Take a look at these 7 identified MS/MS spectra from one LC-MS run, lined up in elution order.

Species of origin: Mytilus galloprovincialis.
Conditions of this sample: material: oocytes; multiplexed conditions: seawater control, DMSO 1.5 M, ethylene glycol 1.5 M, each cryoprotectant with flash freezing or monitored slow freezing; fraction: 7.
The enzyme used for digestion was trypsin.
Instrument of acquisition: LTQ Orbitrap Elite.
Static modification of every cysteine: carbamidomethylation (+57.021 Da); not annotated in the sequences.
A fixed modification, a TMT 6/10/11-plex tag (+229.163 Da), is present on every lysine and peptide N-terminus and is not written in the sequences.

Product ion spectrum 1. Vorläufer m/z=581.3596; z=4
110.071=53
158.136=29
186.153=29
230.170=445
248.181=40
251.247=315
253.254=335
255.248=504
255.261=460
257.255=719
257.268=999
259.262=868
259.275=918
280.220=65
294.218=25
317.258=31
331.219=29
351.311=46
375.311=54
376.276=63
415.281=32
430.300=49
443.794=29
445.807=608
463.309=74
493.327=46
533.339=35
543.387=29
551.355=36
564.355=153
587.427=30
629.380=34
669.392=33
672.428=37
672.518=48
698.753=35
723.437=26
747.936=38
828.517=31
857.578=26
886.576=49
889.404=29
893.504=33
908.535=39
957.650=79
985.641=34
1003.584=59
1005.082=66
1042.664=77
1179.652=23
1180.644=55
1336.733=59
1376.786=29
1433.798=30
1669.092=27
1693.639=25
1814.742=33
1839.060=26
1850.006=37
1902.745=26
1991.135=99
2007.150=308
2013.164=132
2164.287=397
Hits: {"KIEGVGSQSGKTSK": 0.90}
Annotated peaks: 376.276 y(1) | 463.309 y(2) | 564.355 y(3) | 533.339 y(6)²⁺ | 669.392 y(9)²⁺ | 587.427 b(1) | 294.218 b(1)²⁺ | 415.281 b(3)²⁺ | 886.576 b(4) | 443.794 b(4)²⁺ | 985.641 b(5) | 493.327 b(5)²⁺ | 1042.664 b(6) | 629.380 b(8)²⁺ | 672.518 a(2) | 957.650 a(5) | 230.170 tag ion

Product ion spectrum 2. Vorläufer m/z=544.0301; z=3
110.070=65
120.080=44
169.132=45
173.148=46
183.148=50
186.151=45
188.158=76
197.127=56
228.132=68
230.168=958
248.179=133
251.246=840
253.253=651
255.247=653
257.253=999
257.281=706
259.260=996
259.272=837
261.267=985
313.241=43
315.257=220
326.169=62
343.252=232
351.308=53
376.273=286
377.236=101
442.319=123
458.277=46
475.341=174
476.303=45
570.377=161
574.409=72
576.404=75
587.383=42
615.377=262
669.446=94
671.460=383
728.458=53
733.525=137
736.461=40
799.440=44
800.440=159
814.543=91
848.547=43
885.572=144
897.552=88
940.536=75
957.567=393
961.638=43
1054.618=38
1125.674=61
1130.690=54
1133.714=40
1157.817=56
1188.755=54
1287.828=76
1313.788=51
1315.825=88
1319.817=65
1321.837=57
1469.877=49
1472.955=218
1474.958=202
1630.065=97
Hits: {"IVQVLDKK": 0.90}
Annotated peaks: 376.273 y(1) | 733.525 y(2) | 848.547 y(3) | 961.638 y(4) | 1188.755 y(6) | 1287.828 y(7) | 343.252 b(1) | 442.319 b(2) | 570.377 b(3) | 669.446 b(4) | 897.552 b(6) | 315.257 a(1) | 1630.065 parent | 230.168 tag ion

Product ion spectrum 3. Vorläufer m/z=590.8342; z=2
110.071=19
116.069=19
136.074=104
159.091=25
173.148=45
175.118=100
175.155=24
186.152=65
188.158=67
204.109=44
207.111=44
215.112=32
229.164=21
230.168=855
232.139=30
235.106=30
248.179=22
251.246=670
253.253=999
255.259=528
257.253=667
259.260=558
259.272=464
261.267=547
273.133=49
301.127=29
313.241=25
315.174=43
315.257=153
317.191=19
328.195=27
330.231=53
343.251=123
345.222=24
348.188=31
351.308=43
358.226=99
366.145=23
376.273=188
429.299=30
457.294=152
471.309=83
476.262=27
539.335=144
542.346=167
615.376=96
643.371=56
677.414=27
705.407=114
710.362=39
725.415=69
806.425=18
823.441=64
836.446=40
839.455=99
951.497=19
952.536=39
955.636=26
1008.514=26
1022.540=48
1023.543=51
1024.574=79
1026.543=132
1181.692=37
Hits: {"QLAYMLGR": 0.90}
Annotated peaks: 175.118 y(1) | 232.139 y(2) | 345.222 y(3) | 476.262 y(4) | 710.362 y(6) | 823.441 y(7) | 358.226 b(1) | 471.309 b(2) | 542.346 b(3) | 705.407 b(4) | 836.446 b(5) | 215.112 y(2)-NH3 | 328.195 y(3)-NH3 | 330.231 a(1) | 677.414 a(4) | 136.074 immonium Y | 230.168 tag ion

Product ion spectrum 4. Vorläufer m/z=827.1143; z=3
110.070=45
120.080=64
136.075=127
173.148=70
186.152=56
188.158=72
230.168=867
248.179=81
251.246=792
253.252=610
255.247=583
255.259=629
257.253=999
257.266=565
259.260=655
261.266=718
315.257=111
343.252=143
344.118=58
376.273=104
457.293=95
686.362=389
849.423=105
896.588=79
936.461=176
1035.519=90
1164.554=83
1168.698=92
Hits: {"LNNDYSVEFGSQYKK": 0.99}
Annotated peaks: 376.273 y(1) | 896.588 y(3) | 1168.698 y(6) | 343.252 b(1) | 457.293 b(2) | 686.362 b(4) | 849.423 b(5) | 936.461 b(6) | 1035.519 b(7) | 1164.554 b(8) | 315.257 a(1) | 120.080 immonium F | 136.075 immonium Y | 230.168 tag ion

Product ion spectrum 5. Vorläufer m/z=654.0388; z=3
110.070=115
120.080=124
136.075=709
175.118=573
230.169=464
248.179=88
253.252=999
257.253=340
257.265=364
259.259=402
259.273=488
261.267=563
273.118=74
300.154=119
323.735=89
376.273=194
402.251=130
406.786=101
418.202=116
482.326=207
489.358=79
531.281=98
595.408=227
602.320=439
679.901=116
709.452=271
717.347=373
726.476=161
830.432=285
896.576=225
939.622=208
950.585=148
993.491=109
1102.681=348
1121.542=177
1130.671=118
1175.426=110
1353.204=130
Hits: {"RLLNLGAYIDAIQDR": 0.99}
Annotated peaks: 175.118 y(1) | 418.202 y(3) | 531.281 y(4) | 602.320 y(5) | 717.347 y(6) | 830.432 y(7) | 993.491 y(8) | 1121.542 y(10) | 726.476 b(4) | 896.576 b(6) | 1130.671 b(8) | 679.901 b(10)²⁺ | 273.118 y(2)-NH3 | 482.326 b(2)-NH3 | 595.408 b(3)-NH3 | 709.452 b(4)-NH3 | 950.585 b(7)-NH3 | 1102.681 a(8) | 300.154 int. IDA | 136.075 immonium Y | 230.169 tag ion

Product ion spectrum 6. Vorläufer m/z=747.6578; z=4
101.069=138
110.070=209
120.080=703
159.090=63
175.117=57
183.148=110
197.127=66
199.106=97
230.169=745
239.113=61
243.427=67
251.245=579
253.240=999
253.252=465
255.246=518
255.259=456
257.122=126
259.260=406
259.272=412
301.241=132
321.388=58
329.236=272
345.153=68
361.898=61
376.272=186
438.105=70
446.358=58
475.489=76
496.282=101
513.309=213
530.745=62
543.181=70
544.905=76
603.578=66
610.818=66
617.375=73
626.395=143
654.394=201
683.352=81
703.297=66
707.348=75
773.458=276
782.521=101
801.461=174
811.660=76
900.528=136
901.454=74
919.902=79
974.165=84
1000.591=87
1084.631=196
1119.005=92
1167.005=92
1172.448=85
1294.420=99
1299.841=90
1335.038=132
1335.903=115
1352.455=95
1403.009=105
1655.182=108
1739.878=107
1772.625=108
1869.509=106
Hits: {"VPVEFVVQHNENANPPTLFLPLQR": 0.90}
Annotated peaks: 175.117 y(1) | 513.309 y(4) | 626.395 y(5) | 773.458 y(6) | 1084.631 y(9) | 329.236 b(1) | 654.394 b(4) | 801.461 b(5) | 900.528 b(6) | 496.282 y(4)-NH3 | 301.241 a(1) | 101.069 immonium Q | 110.070 immonium H | 120.080 immonium F | 230.169 tag ion

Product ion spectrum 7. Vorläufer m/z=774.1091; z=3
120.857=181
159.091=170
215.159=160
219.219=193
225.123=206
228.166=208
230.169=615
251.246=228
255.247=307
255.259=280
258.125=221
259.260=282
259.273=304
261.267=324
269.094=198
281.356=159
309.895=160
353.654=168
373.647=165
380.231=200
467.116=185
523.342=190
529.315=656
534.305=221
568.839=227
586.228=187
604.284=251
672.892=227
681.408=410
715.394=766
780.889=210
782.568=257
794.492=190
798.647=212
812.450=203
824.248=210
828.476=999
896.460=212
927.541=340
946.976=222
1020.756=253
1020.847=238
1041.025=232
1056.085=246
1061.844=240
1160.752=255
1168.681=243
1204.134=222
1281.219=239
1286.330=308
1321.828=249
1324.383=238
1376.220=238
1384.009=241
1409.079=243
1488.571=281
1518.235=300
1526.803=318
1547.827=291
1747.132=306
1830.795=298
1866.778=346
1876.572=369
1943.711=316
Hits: {"ALDWLVLQQTEIGTFK": 0.99}
Annotated peaks: 523.342 y(2) | 681.408 y(4) | 794.492 y(5) | 529.315 b(3) | 715.394 b(4) | 828.476 b(5) | 927.541 b(6) | 1168.681 b(8) | 159.091 immonium W | 230.169 tag ion